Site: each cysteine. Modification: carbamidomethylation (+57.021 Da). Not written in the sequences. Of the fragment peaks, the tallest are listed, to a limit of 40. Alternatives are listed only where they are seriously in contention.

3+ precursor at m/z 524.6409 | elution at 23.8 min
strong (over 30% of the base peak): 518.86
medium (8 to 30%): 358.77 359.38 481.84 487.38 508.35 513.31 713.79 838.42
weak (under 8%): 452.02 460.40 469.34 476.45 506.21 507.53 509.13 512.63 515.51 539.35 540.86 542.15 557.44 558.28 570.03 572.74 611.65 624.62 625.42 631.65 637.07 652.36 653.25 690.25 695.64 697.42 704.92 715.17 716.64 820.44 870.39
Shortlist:
- EGLKEIGETKLNIK 99%
Monoisotopic mass: 1570.8930 Da
Mass error: +5.0 ppm
Explained intensity: 59%
Protein: Oligopeptide ABC transporter, substrate binding protein (oppA, F9UN51)
Taxon: Lactiplantibacillus plantarum
Measured neutral mass: 1570.901 Da
Order not shown by the fragments: G2-L3, K4-E5, I6-E8, T9-K10, L11-I13
Interpreted peaks: 358.77 y6++; 469.34 y4-H2O; 481.84 y13+++; 487.38 y4; 508.35 y9++; 518.86 prec-H2O+++; 637.07 y11++; 652.36 b6-H2O; 713.79 b13++; 838.42 b8-H2O

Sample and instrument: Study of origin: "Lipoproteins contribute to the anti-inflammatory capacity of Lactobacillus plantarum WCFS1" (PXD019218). The sample was taken from Lactiplantibacillus plantarum WCFS1. Proteolysis: trypsin. Spectra were recorded on LTQ Orbitrap using CID fragmentation. Fragment masses are of low resolution, good to about 0.5 m/z.